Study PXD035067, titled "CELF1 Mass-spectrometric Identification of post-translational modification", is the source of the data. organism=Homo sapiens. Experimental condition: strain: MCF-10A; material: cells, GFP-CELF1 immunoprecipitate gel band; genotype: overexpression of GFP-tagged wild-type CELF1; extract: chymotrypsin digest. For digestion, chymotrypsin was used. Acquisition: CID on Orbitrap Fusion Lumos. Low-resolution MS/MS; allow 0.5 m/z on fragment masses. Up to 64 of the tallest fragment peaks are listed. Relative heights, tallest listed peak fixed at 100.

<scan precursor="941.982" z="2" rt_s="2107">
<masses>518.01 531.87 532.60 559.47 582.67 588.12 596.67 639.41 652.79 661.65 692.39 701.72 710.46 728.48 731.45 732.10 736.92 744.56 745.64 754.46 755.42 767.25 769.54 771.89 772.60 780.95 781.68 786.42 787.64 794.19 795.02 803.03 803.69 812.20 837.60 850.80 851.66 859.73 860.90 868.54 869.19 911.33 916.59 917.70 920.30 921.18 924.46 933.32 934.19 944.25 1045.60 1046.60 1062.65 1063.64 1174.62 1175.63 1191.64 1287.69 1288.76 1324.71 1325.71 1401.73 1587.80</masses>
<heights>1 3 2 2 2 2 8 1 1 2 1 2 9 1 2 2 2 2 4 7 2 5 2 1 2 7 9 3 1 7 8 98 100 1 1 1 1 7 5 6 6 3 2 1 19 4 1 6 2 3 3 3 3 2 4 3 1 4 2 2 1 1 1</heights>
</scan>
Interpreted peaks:
1324.71	y11
786.42	b7
1062.65	b9
803.03	b14++
1045.60	b9-NH3
1174.62	b10-NH3
1287.69	b11-NH3
1063.64	b9 13C
1175.63	b10-NH3 13C
1288.76	b11-NH3 13C
1325.71	y11 13C
Top candidate: TSITRARFEELNADLF (99%)
Calculated mass: 1881.9585 Da
Share of listed intensity explained: 31%
Bonds covered: 4 of 15
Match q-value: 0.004
Precursor neutral mass: 1881.949 Da